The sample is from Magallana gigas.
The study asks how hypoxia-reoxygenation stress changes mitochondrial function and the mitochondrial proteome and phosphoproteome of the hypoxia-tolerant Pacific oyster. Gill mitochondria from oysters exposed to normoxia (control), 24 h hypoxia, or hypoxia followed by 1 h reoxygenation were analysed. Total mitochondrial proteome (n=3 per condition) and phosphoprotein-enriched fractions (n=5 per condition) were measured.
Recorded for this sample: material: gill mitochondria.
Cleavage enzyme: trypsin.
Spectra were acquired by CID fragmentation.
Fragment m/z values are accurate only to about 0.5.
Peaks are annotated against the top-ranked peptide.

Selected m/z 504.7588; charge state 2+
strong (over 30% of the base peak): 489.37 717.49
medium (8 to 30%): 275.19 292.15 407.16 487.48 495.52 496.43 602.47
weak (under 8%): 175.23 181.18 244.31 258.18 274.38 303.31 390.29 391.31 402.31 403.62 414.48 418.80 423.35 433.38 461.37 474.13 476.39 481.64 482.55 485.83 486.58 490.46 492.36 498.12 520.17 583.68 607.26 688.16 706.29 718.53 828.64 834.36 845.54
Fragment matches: 303.31 y2, 402.31 y3, 489.37 y4, 602.47 y5, 717.49 y6, 423.35 y7++, 292.15 b2, 407.16 b3, 520.17 b4, 414.48 y7-H2O++, 275.19 b2-NH3, 492.36 a4, 495.52 precursor-H2O++, 490.46 y4 isotope, 718.53 y6 isotope
Best hit: YQDISVQR
Probability: 99%
PTMs: none | Formula: C43H69N13O15 | Precursor mass error: -0.6 ppm | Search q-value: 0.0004 | Measured neutral mass: 1007.503 Da